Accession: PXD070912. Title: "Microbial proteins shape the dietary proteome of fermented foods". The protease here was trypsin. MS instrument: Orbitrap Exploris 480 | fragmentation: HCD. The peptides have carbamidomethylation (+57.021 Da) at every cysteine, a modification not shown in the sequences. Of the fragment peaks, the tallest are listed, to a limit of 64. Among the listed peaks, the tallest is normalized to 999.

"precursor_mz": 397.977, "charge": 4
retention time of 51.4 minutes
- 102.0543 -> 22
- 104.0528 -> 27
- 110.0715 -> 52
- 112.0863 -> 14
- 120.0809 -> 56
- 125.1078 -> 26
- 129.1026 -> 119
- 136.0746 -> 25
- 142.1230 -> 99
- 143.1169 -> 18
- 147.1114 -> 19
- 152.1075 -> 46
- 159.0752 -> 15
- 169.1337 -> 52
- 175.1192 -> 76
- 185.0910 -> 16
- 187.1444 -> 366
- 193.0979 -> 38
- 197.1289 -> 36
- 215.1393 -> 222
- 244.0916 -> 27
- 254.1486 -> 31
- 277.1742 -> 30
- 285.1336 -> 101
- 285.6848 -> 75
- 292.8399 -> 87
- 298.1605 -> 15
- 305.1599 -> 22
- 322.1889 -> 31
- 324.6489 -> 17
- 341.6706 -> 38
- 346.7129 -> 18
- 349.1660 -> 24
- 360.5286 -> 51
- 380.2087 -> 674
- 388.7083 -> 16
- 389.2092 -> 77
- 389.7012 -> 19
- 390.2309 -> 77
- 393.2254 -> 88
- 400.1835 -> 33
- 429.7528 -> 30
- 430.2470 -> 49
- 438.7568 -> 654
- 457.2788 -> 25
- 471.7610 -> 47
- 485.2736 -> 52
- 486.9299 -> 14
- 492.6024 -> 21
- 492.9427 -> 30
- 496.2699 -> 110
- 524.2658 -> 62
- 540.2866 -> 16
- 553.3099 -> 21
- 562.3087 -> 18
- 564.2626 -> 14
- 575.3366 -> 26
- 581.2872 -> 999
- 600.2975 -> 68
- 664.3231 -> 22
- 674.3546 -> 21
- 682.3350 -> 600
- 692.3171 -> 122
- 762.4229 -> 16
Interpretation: IKNEIDPSLTFRR
Conf.: confident
Modifications: none | Formula: C70H117N21O21 | Monoisotopic mass: 1587.8733 Da | Intensity explained: 23% | Precursor neutral mass: 1587.879 Da | Order taken from the database: N3-E4, L9-R12
Identified fragments:
mz,ion
175.1192,y1
346.7129,y5(2+)
390.2309,y6(2+)
438.7568,y7(2+)
292.8399,y7(3+)
496.2699,y8(2+)
674.3546,y11(2+)
492.6024,y12(3+)
485.2736,b4
562.3087,y4-NH3
762.4229,y6-NH3
429.7528,y7-H2O(2+)
430.2470,y7-NH3(2+)
457.2788,a4
102.0543,immonium E
112.0863,immonium R-NH3
120.0809,immonium F